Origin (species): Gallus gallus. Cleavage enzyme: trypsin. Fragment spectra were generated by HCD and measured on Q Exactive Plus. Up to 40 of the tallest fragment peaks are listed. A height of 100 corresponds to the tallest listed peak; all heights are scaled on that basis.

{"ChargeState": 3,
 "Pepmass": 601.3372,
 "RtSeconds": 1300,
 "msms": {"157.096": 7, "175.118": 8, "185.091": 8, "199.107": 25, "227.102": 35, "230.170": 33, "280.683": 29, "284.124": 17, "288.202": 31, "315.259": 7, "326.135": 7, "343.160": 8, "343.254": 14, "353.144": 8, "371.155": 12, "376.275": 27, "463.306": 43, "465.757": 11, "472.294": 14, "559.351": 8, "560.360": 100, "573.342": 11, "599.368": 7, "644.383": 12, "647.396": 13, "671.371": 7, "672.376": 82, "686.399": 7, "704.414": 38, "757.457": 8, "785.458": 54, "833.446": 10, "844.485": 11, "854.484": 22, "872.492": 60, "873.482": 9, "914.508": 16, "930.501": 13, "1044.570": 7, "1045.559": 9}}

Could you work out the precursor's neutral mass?
A neutral mass of 1800.990 Da follows from (m/z − 1.00728) × 3.

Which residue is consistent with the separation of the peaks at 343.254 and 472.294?
Observed 129.040, residue mass 129.043, matched to glutamate (E).

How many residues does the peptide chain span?
The peptide has 13 residues.

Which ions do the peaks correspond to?
376.28	y1+ +K(+229.16)
463.31	y2+ +S
560.36	y3+ +P
280.68	y3++
647.40	y4+ +S
704.41	y5+ +G
833.45	y6+ +E
930.50	y7+ +P
465.76	y7++
343.25	b1+ +(+229.16)-I
472.29	b2+ +E
672.38	b4+ +EA
785.46	b5+ +L
872.49	b6+ +S
686.40	y5-H2O+
854.48	b6-H2O+
315.26	a1+
573.34	a3+
644.38	a4+
157.10	internal SP-CO
185.09	internal SP
199.11	internal PE-CO
227.10	internal PE
284.12	internal PEG
371.16	internal SPEG
230.17	whole tag

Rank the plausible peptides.
(+229.16)-IEEALSPEGSPSK(+229.16)
Estimated probability: 0.99

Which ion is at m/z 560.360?
The ion y3+ accounts for m/z 560.360: the last 3 residues (PSK), charge 1+.

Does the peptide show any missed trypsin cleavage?
It has none.

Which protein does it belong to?
Adducin 3 (gamma) (ADD3, A0A8V0ZCD1), residues 709 to 721 (shared; other genes: 1).

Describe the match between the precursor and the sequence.
Compared with the calculated m/z (601.3364), the error amounts to +1.3 ppm.